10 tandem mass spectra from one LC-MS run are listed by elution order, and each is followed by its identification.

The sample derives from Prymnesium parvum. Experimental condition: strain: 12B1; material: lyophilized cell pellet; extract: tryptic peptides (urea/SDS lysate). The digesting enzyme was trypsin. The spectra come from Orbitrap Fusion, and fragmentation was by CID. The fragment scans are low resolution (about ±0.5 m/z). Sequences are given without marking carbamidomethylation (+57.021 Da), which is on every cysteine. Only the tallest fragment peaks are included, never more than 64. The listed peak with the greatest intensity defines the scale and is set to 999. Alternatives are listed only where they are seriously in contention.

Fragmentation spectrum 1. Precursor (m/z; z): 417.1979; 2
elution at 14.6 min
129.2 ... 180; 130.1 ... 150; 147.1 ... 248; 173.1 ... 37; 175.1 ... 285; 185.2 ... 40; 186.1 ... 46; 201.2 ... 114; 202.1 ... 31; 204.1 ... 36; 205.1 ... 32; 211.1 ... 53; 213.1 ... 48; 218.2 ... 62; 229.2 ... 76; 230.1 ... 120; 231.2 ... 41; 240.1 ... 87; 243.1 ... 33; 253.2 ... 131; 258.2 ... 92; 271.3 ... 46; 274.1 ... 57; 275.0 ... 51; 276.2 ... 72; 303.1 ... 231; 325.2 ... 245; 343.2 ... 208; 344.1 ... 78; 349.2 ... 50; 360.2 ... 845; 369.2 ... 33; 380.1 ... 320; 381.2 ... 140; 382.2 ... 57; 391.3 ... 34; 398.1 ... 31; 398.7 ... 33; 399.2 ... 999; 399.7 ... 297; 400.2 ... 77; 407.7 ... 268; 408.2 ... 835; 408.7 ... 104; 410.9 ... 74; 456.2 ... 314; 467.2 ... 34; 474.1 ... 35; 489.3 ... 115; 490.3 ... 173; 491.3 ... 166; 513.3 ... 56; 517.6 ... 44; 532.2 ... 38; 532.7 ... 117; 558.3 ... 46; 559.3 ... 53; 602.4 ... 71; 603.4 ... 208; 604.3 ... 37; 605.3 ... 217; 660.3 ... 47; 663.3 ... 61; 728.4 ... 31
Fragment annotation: y1 at 175.1, y3 at 360.2, y4 at 491.3, y5 at 605.3, b2 at 229.2, b3 at 343.2, b2-H2O at 211.1, b3-H2O at 325.2, b4-H2O at 456.2, b5-H2O at 513.3, a2 at 201.2, y2 or y5^2 at 303.1, precursor-H2O^2 at 408.2
Suggested sequence: EVNMGQR
Estimated confidence: 98%
Measured neutral mass: 832.381 Da

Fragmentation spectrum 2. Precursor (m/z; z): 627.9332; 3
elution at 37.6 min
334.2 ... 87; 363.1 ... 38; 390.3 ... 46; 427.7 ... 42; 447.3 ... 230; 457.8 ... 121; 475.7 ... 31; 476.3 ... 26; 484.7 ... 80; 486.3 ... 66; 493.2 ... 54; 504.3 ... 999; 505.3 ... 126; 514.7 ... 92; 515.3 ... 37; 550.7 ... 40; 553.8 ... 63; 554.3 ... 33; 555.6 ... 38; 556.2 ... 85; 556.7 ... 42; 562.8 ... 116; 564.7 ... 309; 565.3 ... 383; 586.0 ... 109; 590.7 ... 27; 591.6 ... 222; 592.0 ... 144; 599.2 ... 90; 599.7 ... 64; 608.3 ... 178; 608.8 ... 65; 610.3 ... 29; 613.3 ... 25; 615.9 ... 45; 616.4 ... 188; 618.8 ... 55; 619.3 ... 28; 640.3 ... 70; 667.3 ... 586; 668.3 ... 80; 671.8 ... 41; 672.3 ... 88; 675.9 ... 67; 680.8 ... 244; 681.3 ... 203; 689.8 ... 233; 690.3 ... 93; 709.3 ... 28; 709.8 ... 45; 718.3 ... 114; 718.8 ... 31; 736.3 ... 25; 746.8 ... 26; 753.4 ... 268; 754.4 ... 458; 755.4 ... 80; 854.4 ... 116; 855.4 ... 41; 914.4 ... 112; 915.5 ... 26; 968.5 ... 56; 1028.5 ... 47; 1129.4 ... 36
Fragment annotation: y3 at 390.3, y4 at 447.3, y5 at 504.3, y6 at 667.3, y6^2 at 334.2, y7 at 754.4, y8 at 914.4, y8^2 at 457.8, y9 at 1028.5, y9^2 at 514.7, y10 at 1129.4, y10^2 at 565.3, b6 at 640.3, b7 at 753.4, b8 at 854.4, b8^2 at 427.7, b9 at 968.5, b9^2 at 484.7, b10^2 at 564.7, b11^2 at 608.3, b12^2 at 689.8, b13^2 at 718.3, b14^2 at 746.8, y5-H2O at 486.3, b4-H2O at 363.1, b12-H2O^2 at 680.8, y5 isotope at 505.3, y6 isotope at 668.3, y7 isotope at 755.4, b8 isotope at 855.4, y8 isotope at 915.5
Suggested sequence: AGDHCVITNCSYGGTNR
Estimated confidence: 99%
Measured neutral mass: 1880.778 Da

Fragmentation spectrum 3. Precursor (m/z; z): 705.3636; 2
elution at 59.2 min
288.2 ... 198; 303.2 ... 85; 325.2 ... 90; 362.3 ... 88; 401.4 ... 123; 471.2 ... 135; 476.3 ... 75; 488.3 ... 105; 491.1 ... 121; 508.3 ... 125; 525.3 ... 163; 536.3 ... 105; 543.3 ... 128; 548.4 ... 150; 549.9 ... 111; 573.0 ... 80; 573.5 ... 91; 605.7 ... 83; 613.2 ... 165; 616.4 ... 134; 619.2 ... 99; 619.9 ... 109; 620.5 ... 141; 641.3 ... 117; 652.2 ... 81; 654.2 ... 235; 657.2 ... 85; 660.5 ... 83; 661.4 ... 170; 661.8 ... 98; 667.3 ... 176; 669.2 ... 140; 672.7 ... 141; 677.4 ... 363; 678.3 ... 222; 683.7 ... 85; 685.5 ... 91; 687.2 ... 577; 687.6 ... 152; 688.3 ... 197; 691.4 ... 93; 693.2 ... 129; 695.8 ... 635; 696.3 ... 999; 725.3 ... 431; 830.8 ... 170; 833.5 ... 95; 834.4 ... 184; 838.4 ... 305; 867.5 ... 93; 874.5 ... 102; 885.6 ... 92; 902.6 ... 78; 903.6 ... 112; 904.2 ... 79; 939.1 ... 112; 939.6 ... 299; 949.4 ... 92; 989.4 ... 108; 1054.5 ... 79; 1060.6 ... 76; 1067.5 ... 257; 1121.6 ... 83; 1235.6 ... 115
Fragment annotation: y5 at 654.2, y6 at 725.3, y7 at 838.4, y8 at 939.6, y10 at 1067.5, y12^2 at 613.2, b6 at 471.2, b8 at 685.5, b10 at 885.6, b4-H2O at 325.2, b8-H2O at 667.3, b10-H2O at 867.5, a13 at 1235.6, y4 or y10-H2O^2 at 525.3, precursor-H2O^2 at 696.3
Suggested sequence: LASAGATIAEQYSK
Estimated confidence: 99%
Measured neutral mass: 1408.713 Da

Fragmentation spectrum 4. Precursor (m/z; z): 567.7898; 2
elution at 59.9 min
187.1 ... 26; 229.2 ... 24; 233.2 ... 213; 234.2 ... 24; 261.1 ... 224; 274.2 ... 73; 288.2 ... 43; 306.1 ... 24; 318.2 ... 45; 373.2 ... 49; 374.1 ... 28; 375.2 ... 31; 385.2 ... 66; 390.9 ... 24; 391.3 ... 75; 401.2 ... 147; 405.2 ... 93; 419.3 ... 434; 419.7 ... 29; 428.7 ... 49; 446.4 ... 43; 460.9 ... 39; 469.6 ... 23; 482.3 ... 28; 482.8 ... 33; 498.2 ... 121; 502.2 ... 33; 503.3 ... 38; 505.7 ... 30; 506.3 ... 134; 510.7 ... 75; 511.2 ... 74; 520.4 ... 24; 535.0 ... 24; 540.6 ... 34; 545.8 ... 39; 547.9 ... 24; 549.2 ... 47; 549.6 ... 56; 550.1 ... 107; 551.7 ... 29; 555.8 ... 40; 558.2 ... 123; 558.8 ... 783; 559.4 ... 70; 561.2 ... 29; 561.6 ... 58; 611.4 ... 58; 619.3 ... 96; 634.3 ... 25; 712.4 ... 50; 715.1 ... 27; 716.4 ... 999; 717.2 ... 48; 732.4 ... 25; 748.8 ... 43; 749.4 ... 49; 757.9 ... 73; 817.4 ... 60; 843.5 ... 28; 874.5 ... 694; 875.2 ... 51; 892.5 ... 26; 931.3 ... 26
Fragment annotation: y2 at 274.2, y5 at 619.3, y6 at 716.4, y7 at 817.4, y8 at 874.5, b2 at 261.1, b3 at 318.2, b4 at 419.3, b7 at 732.4, b4-H2O at 401.2, b5-H2O at 498.2, b8-H2O at 843.5, a2 at 233.2, a4 at 391.3, precursor-H2O^2 at 558.8
Suggested sequence: LFGTPESEVR
Estimated confidence: 99%
Measured neutral mass: 1133.565 Da

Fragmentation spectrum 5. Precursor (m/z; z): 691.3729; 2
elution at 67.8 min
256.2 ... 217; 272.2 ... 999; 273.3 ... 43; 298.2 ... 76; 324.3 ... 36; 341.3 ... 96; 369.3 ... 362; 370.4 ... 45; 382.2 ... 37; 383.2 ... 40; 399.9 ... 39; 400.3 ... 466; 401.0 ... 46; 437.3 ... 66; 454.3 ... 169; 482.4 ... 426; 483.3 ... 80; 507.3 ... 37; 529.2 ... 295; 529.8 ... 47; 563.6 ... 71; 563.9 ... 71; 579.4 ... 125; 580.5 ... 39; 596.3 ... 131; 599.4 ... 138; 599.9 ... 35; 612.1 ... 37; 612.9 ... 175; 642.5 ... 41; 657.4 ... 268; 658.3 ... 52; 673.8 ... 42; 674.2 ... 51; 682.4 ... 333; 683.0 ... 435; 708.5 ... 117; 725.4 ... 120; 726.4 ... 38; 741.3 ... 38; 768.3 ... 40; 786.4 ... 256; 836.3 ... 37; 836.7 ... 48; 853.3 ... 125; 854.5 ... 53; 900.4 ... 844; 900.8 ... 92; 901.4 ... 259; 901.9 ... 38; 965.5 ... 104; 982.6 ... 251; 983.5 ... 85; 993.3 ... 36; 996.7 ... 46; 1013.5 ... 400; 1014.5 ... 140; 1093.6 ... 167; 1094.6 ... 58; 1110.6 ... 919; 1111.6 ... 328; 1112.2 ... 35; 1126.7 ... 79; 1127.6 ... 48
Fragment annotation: y2 at 272.2, y3 at 400.3, y4 at 529.2, y5 at 657.4, y6 at 786.4, y7 at 900.4, y8 at 1013.5, y8^2 at 507.3, y9 at 1126.7, y9^2 at 563.9, y10^2 at 599.4, b3 at 256.2, b4 at 369.3, b5 at 482.4, b6 at 596.3, b7 at 725.4, b9 at 982.6, b10 at 1110.6, y3-H2O at 382.2, y3-NH3 at 383.2, y6-H2O at 768.3, b6-NH3 at 579.4, b7-NH3 at 708.5, b9-NH3 at 965.5, b10-NH3 at 1093.6, a4 at 341.3, a5 at 454.3, precursor-H2O^2 at 682.4, b4 isotope at 370.4, b5 isotope at 483.3, b6-NH3 isotope at 580.5, y5 isotope at 658.3, b7 isotope at 726.4, b9 isotope at 983.5, y8 isotope at 1014.5, b10-NH3 isotope at 1094.6, b10 isotope at 1111.6, y9 isotope at 1127.6
Suggested sequence: ALALLNEQEQPR
Estimated confidence: 99%
Measured neutral mass: 1380.731 Da

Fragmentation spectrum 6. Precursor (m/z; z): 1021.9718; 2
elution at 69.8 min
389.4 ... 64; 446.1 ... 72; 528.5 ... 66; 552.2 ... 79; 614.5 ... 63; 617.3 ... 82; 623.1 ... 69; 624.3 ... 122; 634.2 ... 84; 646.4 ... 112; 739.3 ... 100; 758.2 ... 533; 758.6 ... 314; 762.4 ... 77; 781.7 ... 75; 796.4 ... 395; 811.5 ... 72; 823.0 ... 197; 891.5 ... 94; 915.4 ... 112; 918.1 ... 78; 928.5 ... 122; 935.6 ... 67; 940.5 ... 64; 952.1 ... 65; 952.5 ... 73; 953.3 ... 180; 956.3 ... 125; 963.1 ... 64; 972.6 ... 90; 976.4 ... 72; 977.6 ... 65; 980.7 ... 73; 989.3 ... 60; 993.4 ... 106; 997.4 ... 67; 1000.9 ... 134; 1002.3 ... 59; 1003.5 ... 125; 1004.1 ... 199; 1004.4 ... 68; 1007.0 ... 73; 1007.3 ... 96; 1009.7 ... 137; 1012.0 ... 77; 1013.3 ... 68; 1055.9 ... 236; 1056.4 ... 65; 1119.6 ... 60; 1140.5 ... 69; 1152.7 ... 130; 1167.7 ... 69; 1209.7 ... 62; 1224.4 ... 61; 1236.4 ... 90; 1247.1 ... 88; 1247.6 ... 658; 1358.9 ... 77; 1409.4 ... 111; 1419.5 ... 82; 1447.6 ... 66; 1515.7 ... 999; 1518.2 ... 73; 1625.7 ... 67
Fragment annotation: y3 at 389.4, y6 at 634.2, y7 at 762.4, y8 at 891.5, y11 at 1247.6, y11^2 at 624.3, y14 at 1515.7, y14^2 at 758.2, y15^2 at 823.0, b5 at 528.5, b8 at 796.4, b11 at 1152.7, b13 at 1409.4, y6-NH3 at 617.3, b10-H2O at 1003.5, y18^2 or a10 at 993.4
Suggested sequence: GLEVEPGNPQMEQASSDVR
Estimated confidence: 90%
Measured neutral mass: 2041.929 Da

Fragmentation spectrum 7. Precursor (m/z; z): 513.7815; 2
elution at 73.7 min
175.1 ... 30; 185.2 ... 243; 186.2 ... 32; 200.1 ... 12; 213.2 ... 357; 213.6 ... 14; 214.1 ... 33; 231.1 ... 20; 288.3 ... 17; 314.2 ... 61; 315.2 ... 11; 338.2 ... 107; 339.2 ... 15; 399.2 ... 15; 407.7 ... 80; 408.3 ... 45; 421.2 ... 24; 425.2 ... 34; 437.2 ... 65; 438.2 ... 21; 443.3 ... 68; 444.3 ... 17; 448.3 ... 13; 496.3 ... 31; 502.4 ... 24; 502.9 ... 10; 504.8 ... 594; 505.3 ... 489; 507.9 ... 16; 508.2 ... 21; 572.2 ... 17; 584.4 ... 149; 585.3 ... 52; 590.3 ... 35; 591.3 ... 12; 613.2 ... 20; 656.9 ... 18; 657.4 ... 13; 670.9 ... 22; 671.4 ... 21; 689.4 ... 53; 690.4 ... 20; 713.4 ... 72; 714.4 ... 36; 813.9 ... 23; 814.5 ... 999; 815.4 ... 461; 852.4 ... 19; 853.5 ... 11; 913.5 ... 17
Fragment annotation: y1 at 175.1, y2 at 338.2, y3 at 437.2, y4 at 584.4, y5 at 713.4, y6 at 814.5, y6^2 at 407.7, b2 at 213.2, b3 at 314.2, b4 at 443.3, b5 at 590.3, b6 at 689.4, b7 at 852.4, b4-H2O at 425.2, b6-H2O at 671.4, a2 at 185.2, precursor-H2O^2 at 504.8, y3 isotope at 438.2, b4 isotope at 444.3, y4 isotope at 585.3, b5 isotope at 591.3, b6 isotope at 690.4, y5 isotope at 714.4, y6 isotope at 815.4, b7 isotope at 853.5
Suggested sequence: LVTEFVYR
Estimated confidence: 99%
Measured neutral mass: 1025.548 Da

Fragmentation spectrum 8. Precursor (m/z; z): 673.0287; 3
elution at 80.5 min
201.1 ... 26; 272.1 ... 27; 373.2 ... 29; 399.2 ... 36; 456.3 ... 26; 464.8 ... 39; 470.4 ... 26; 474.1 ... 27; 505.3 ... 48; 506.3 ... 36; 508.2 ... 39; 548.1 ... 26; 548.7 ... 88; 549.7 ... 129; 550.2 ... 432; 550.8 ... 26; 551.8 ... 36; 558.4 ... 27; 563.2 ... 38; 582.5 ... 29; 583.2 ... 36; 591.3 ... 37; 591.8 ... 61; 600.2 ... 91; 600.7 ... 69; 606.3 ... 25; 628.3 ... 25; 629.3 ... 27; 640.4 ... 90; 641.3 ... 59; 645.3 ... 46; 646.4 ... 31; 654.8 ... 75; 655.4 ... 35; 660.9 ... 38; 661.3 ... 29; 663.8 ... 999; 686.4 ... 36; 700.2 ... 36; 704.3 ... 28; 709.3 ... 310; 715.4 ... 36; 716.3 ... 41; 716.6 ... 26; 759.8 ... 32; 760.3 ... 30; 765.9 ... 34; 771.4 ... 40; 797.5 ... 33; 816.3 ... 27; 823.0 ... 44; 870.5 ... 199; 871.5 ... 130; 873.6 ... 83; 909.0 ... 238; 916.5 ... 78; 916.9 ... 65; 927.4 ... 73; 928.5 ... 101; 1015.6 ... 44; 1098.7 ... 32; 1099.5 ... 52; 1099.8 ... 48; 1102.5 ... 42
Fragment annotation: y5 at 558.4, y6 at 686.4, y8 at 870.5, y12^2 at 660.9, y13^2 at 709.3, y14^2 at 765.9, y15^2 at 823.0, y16^2 at 873.6, y17^2 at 909.0, b2 at 201.1, b3 at 272.1, b4 at 373.2, b6 at 600.2, y8 isotope at 871.5
Suggested sequence: SLATNIPDHPTAIQVNGLR
Estimated confidence: 99%
Measured neutral mass: 2016.064 Da

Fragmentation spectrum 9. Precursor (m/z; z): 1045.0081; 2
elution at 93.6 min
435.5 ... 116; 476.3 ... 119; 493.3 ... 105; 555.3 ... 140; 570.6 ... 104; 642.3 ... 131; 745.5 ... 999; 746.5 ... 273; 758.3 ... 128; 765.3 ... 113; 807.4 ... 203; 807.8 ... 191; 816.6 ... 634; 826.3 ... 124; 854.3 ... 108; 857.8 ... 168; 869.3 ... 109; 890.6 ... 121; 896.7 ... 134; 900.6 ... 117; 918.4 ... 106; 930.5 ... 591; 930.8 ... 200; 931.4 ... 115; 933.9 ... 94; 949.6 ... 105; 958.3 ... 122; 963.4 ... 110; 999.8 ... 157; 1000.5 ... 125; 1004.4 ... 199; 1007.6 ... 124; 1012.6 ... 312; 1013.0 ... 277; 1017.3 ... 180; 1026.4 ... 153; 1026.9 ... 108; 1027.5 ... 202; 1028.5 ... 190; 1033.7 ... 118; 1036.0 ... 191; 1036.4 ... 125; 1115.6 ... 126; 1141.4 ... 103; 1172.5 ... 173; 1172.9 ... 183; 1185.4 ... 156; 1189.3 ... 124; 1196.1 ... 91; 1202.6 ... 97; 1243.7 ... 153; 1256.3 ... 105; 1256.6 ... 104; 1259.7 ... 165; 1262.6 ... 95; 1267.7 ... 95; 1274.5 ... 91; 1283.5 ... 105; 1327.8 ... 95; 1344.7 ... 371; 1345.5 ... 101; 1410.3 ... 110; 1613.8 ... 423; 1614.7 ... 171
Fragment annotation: y3 at 435.5, y6 at 745.5, y7 at 816.6, y8 at 930.5, y10 at 1172.9, y11 at 1243.7, y15 at 1613.8, b5 at 476.3, b14 at 1344.7, b6-H2O at 555.3, b7-H2O at 642.3, b12-H2O at 1141.4, b13-NH3 at 1256.6, precursor-H2O^2 at 1036.0, y6 isotope at 746.5, b14 isotope at 1345.5, y15 isotope at 1614.7
Suggested sequence: ASDTTPSDAAELNAPNVLFR
Estimated confidence: 90%
Measured neutral mass: 2088.002 Da

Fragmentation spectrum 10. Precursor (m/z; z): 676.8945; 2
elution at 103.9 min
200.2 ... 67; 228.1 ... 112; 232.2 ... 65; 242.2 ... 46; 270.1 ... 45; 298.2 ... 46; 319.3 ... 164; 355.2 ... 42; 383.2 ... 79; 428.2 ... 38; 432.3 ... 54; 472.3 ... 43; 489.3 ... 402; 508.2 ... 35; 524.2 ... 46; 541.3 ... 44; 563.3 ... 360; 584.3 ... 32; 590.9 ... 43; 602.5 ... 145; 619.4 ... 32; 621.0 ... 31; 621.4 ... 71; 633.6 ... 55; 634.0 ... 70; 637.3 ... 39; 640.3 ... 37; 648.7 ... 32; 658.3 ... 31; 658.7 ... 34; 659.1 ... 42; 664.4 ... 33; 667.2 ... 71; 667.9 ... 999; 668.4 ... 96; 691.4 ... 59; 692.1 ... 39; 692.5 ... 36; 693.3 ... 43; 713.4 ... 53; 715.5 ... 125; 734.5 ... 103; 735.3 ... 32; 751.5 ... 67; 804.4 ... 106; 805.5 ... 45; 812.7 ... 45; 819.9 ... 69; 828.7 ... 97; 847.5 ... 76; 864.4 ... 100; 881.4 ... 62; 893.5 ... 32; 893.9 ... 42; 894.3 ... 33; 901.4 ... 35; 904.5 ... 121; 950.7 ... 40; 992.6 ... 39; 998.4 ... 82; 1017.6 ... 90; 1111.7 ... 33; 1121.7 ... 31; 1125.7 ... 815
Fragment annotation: y2 at 232.2, y3 at 319.3, y4 at 432.3, y5 at 489.3, y6 at 602.5, y7 at 715.5, y8 at 828.7, y11 at 1125.7, y11^2 at 563.3, b2 at 228.1, b7 at 751.5, b8 at 864.4, b11 at 1121.7, y5-NH3 at 472.3, b6-NH3 at 621.4, b7-NH3 at 734.5, b8-NH3 at 847.5, b9-NH3 at 904.5, b10-NH3 at 1017.6, a2 at 200.2, precursor-H2O^2 at 667.9, b7-NH3 isotope at 735.3
Suggested sequence: QVPAELILGLSGR
Estimated confidence: 99%
Measured neutral mass: 1351.774 Da